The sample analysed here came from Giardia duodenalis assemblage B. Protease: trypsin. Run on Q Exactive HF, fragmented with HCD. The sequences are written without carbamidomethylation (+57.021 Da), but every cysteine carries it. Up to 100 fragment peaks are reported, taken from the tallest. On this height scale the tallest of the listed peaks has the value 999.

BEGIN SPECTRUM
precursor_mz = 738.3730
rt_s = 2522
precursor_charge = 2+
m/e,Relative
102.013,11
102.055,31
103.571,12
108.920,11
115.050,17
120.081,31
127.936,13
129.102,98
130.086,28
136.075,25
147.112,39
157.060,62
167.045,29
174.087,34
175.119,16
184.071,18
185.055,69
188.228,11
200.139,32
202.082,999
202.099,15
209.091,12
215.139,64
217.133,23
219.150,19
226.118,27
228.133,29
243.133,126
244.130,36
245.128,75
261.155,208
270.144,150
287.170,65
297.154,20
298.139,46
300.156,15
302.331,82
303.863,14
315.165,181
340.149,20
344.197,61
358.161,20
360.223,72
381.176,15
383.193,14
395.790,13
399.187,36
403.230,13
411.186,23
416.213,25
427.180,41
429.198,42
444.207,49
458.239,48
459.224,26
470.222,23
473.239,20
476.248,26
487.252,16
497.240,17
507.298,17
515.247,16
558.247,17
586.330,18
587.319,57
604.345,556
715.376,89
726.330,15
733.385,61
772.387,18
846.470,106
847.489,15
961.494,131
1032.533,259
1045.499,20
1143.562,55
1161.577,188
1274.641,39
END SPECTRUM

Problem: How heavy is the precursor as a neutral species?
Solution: 1474.731 Da, found by subtracting 1.00728 from the m/z and multiplying the difference by 2.

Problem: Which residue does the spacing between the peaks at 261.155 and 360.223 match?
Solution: The gap comes to 99.068. The residue that fits is valine (V), residue mass 99.068.

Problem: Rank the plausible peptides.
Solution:
1) SNIEADLEPFVNK - 99%

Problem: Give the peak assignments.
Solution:
ion	m/z
immonium E	102.055
immonium F	120.081
y1-H2O	129.102
y1-NH3	130.086
y1	147.112
a2	174.087
b2-H2O	184.071
b2-NH3	185.055
NI-CO internal	200.139
b2	202.082
IE-CO internal	215.139
PF-CO internal	217.133
NI internal	228.133
IE internal	243.133
y2-NH3	244.130
PF internal	245.128
y2	261.155
a3	287.170
b3-H2O	297.154
b3-NH3	298.139
ADL internal	300.156
b3	315.165
DLE-H2O internal	340.149
PFV internal	344.197
DLE internal	358.161
y3	360.223
a4	416.213
b4-NH3	427.180
IEAD internal	429.198
b4	444.207
PFVN internal	458.239
EPFV internal	473.239
a5	487.252
b5	515.247
y5-NH3	587.319
y5	604.345
y6-H2O	715.376
b7-NH3	726.330
y6	733.385
y7	846.470
y8	961.494
y9	1032.533
y10-H2O	1143.562
y10	1161.577

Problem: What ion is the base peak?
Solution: It is b2 at m/z 202.082: the first 2 residues (SN), charge 1+.

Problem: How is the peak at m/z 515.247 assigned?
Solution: The signal at m/z 515.247 corresponds to b5, namely the first 5 residues (SNIEA), charge 1+.